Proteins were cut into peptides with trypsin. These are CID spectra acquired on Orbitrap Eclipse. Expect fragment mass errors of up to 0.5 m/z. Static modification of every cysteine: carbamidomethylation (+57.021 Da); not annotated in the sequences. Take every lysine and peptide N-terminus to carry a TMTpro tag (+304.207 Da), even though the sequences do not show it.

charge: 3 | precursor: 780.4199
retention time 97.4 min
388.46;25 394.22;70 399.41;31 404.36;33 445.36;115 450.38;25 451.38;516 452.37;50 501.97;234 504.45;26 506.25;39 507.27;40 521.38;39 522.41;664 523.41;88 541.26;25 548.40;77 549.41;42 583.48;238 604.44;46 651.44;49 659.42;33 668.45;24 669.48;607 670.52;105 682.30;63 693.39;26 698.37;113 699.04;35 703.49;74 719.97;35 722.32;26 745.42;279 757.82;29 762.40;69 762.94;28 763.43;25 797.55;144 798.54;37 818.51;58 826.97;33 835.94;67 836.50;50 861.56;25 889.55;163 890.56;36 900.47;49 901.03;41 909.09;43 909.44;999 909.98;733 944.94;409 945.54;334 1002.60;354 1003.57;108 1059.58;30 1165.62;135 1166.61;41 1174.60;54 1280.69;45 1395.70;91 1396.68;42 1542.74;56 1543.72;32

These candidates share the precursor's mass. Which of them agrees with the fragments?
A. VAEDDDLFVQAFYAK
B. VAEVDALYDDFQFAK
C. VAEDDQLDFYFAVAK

B, peptide VAEVDALYDDFQFAK. How many b and y ions does each candidate match? 5 for A, 18 for B and 6 for C.

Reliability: 99%
Interpreted peaks: y1 at 451.38, y2 at 522.41, y3 at 669.48, y4 at 797.55, y4++ at 399.41, y6 at 1059.58, y7 at 1174.60, b1 at 404.36, b3 at 604.44, b4 at 703.49, b5 at 818.51, b6 at 889.55, b6++ at 445.36, b7 at 1002.60, b7++ at 501.97, b8 at 1165.62, b8++ at 583.48, b9 at 1280.69, b10 at 1395.70, b10++ at 698.37, b11 at 1542.74, b12++ at 835.94, b13++ at 909.44, b14++ at 944.94, y2-H2O at 504.45, y3-H2O at 651.44, b11-H2O++ at 762.94, b12-H2O++ at 826.97, b13-H2O++ at 900.47, a6 at 861.56, y1 isotope at 452.37, y2 isotope at 523.41, y3 isotope at 670.52, y4 isotope at 798.54, b6 isotope at 890.56, b7 isotope at 1003.57, b8 isotope at 1166.61, b10 isotope at 1396.68, b11 isotope at 1543.72